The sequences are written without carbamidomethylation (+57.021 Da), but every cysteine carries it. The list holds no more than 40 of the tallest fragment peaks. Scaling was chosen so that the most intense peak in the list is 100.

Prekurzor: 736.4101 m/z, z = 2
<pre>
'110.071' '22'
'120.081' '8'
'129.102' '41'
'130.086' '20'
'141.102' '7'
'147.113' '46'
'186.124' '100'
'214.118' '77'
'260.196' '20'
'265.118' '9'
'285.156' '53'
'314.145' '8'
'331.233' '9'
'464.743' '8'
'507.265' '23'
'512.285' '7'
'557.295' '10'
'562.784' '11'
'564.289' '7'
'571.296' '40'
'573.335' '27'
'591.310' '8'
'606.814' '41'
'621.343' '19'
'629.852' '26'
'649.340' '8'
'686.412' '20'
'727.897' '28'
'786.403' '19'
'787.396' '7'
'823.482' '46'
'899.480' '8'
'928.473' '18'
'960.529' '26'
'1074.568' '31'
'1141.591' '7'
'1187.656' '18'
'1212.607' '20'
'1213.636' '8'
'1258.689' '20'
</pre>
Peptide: NVALNHHINQALK (confidence 99%)
PTMs: none
Formula: C64H106N22O18
Share of listed intensity explained: 91%
Cleavages seen: 11 of 12
Source protein: Protein translocase subunit SecA (secA, A0AAP7TBL7)
Organism: Bacillus amyloliquefaciens
Order not fixed by the main ion series: N1-V2
Assignments: 110.071 [imm. H]; 129.102 [y1-H2O]; 130.086 [y1-NH3]; 147.113 [y1]; 186.124 [a2]; 214.118 [b2]; 260.196 [y2]; 285.156 [b3]; 314.145 [int. NQA]; 331.233 [y3]; 507.265 [b9^2]; 512.285 [b5]; 562.784 [b10-NH3^2]; 571.296 [b10^2]; 573.335 [y5]; 606.814 [b11^2]; 621.343 [y11-NH3^2]; 629.852 [y11^2]; 649.340 [b6]; 686.412 [y6]; 727.897 [p-NH3^2]; 786.403 [b7]; 823.482 [y7]; 899.480 [b8]; 960.529 [y8]; 1074.568 [y9]; 1141.591 [b10]; 1187.656 [y10]; 1212.607 [b11]; 1258.689 [y11]

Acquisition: Source species: Bacillus amyloliquefaciens. Culture supernatant proteins precipitated with ammonium sulfate, FASP digestion with trypsin, C18 desalting; nanoLC-MS/MS on C18 (60 min gradient) with Q Exactive, positive mode, data-dependent top10 HCD. The sample: strain: Ba168 (CGMCC 6462); material: culture supernatant proteins; medium: inorganic nitrogen medium (glucose, ammonium sulfate); time: 72 h; extract: ammonium sulfate precipitate, tryptic digest. Digestion enzyme: trypsin. What were the spectra measured on? Q Exactive.